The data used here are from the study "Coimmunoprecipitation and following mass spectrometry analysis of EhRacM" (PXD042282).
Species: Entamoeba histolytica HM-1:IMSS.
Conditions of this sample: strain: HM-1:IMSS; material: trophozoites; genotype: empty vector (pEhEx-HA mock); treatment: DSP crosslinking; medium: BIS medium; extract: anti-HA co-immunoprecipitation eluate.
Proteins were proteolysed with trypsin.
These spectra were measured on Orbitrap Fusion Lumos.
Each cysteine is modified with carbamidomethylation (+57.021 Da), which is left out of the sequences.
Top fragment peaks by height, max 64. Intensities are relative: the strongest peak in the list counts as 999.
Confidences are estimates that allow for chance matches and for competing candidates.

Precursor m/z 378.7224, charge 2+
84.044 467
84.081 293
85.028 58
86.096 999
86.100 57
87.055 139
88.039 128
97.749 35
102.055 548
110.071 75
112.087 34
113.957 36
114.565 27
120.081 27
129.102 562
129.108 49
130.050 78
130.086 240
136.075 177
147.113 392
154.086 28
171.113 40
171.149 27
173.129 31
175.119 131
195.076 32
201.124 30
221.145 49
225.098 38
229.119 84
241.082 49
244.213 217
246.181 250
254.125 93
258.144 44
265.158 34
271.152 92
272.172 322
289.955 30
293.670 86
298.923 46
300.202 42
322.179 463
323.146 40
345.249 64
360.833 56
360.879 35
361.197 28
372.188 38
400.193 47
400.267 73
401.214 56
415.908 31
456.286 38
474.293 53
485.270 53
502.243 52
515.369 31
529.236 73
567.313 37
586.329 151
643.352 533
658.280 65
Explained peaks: y1 175.12, y2 272.17, y3 400.27, y6 643.35, y6++ 322.18, b2 229.12, b5 485.27, a2 201.12, int(N[Deamidated]AGK) 372.19, K-NH3 immonium 84.08, L/I immonium 86.10, R-NH3 immonium 112.09
Possible sequences:
  IN[Deamidated]AGKPR (fairly high)
Modifications: deamidation on N2
Elemental formula: C32H57N11O10
Protein: Rho GTPase activating protein, putative (EHI_035940, C4M7G0)
Protein's organism: Entamoeba histolytica
Observed mass: 755.430 Da